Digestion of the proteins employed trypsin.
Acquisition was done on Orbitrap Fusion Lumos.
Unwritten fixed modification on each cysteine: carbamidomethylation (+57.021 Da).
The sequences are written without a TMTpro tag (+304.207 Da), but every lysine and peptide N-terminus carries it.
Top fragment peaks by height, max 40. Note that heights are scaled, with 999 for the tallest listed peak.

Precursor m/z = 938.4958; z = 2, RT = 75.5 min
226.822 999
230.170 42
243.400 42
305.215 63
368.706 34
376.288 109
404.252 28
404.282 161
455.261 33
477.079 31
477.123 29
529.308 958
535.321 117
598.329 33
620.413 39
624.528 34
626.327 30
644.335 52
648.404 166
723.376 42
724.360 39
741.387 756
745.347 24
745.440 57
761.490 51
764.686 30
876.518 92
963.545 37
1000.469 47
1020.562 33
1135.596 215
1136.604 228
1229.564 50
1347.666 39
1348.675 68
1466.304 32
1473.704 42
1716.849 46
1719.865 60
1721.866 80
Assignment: VMILDSGDPN[+0.9840]GPLSR
Estimated confidence: 0.99
Mods: deamidation on N10; Calculated monoisotopic mass: 1874.9733 Da; Precursor error: +2.0 ppm; Intensity explained: 65%; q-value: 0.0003; Precursor neutral mass: 1874.977 Da; Residues the ladder does not order: G11-R15
Explained peaks: 305.215 is cleaved tag, 376.288 is a1, 404.282 is b1, 455.261 is y4-NH3, 529.308 is y5, 535.321 is b2, 620.413 is a3, 626.327 is y6-H2O, 644.335 is y6, 648.404 is b3, 723.376 is y7-H2O, 724.360 is y7-NH3, 741.387 is y7, 761.490 is b4, 876.518 is b5, 963.545 is b6, 1000.469 is y10, 1020.562 is b7, 1135.596 is b8, 1136.604 is b8 13C, 1347.666 is b10